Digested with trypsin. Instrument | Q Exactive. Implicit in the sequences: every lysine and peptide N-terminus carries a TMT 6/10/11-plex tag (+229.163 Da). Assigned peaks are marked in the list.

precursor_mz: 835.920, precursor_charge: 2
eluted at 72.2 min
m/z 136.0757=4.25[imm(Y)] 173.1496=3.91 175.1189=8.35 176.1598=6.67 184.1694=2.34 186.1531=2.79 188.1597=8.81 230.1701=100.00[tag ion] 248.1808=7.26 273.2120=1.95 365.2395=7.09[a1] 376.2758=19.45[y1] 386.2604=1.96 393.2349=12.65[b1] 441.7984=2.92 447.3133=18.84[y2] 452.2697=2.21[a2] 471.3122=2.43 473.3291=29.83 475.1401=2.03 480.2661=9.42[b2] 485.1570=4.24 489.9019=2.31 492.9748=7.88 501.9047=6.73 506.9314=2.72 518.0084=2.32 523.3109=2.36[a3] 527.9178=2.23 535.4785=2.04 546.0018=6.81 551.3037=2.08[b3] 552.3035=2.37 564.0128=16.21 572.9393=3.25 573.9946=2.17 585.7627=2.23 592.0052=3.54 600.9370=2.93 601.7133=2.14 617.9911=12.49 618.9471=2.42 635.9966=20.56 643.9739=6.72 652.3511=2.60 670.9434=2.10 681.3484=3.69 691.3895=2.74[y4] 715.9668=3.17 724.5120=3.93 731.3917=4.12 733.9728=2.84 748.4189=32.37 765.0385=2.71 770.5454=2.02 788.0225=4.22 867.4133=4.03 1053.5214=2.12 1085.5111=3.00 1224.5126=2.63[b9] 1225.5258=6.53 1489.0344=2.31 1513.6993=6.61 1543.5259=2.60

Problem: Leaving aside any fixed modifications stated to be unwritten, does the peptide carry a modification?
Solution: Nope.

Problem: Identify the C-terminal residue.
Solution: Lysine, written K.

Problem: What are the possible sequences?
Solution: YSAEGENEDAK, probability 0.99

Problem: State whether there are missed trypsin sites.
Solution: None.

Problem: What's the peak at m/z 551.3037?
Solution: At m/z 551.3037: b3, corresponding to the first 3 residues (YSA), charge 1+.

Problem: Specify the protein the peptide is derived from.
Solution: Fructose-bisphosphate aldolase 3, chloroplastic (FBA3, Q9ZU52), residues 371 to 381 (shared; other genes: 1).